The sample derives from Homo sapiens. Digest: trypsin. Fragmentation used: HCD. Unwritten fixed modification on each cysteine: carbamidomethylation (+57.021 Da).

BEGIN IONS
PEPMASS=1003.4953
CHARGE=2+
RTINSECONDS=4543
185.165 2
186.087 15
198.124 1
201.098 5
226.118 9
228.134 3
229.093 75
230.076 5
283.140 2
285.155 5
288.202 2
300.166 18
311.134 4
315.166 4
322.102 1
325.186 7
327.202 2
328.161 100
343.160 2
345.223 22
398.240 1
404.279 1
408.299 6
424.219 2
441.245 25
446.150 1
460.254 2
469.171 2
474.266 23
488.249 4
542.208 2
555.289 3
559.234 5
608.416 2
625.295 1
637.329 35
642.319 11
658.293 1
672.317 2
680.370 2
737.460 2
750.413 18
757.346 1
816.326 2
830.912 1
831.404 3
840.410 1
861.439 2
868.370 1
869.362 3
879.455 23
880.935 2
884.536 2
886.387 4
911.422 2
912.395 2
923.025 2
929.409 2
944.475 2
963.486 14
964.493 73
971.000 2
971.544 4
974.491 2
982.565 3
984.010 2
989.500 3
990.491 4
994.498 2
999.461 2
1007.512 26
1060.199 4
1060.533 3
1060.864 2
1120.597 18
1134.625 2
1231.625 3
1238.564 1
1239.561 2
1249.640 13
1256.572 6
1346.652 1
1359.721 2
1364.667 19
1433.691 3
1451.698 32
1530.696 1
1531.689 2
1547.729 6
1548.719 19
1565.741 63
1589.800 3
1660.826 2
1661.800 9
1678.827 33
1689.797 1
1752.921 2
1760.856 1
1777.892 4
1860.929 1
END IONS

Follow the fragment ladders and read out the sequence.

Converting the precursor at m/z 1003.4953 (2+) to neutral mass gives 2004.976 Da.

From a start of water plus a proton (19.018), the y ions read from the C-terminal end:
y2 288.202: +269.184 = possibly L/I + R (order not shown)
y3 345.223: +57.021 = G
y4 474.266: +129.043 = E
y5 637.329: +163.063 = Y
y6 750.413: +113.084 = L/I
y7 879.455: +129.042 = E
y8 1007.512: +128.057 = Q
y9 1120.597: +113.085 = L/I
y10 1249.640: +129.043 = E
y11 1364.667: +115.027 = D
y12 1451.698: +87.031 = S
y13 1565.741: +114.043 = N
y14 1678.827: +113.086 = L/I
y15 1777.892: +99.065 = V
From the last y ion to the intact peptide (MH+): 228.09 = possibly D + L/I, or E + V, or M + P, or N + N (order not shown)

b ladder, starting at 1.007 for a proton, read from the N-terminus:
b2 229.093: +228.086 = possibly M + P, or N + N (order not shown)
b3 328.161: +99.068 = V
b4 441.245: +113.084 = L/I
b5 555.289: +114.044 = N
b6 642.319: +87.030 = S
b7 757.346: +115.027 = D
b8 886.387: +129.041 = E
b? 1256.572: +370.185 = a gap (residues unknown)

Reading, N- to C-terminus: {228.086}VLNSDELQELYEG{269.184} (unresolved stretches are given as masses). Each L may be isoleucine.

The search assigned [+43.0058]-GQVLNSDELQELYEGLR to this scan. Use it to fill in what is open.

[+43.0058]-GQ weighs 228.086, for the gap of 228.086.
LR weighs 269.185, for the gap of 269.184.
Calculated mass 2004.975 Da; observed 2004.976 Da.

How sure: almost certain
Peak annotations: 288.202 is y2+, 345.223 is y3+, 474.266 is y4+, 637.329 is y5+, 750.413 is y6+, 879.455 is y7+, 1007.512 is y8+, 1120.597 is y9+, 1249.640 is y10+, 1364.667 is y11+, 1451.698 is y12+, 1565.741 is y13+, 1678.827 is y14+, 1777.892 is y15+, 229.093 is b2+, 328.161 is b3+, 441.245 is b4+, 555.289 is b5+, 642.319 is b6+, 757.346 is b7+, 886.387 is b8+, 1256.572 is b11+, 861.439 is y7-H2O+, 989.500 is y8-H2O+, 990.491 is y8-NH3+, 1231.625 is y10-H2O+, 1346.652 is y11-H2O+, 1433.691 is y12-H2O+, 1547.729 is y13-H2O+, 1548.719 is y13-NH3+, 1660.826 is y14-H2O+, 1661.800 is y14-NH3+, 830.912 is y14-H2O++, 831.404 is y14-NH3++, 1760.856 is y15-NH3+, 880.935 is y15-NH3++, 944.475 is y16-H2O++, 311.134 is b3-NH3+, 424.219 is b4-NH3+, 625.295 is b6-NH3+, 868.370 is b8-H2O+, 869.362 is b8-NH3+, 1238.564 is b11-H2O+, 201.098 is a2+, 300.166 is a3+, 228.134 is int QV, 315.166 is int LNS, 327.202 is int VLN, 446.150 is int NSDE, 1239.561 is b11-H2O+ isotope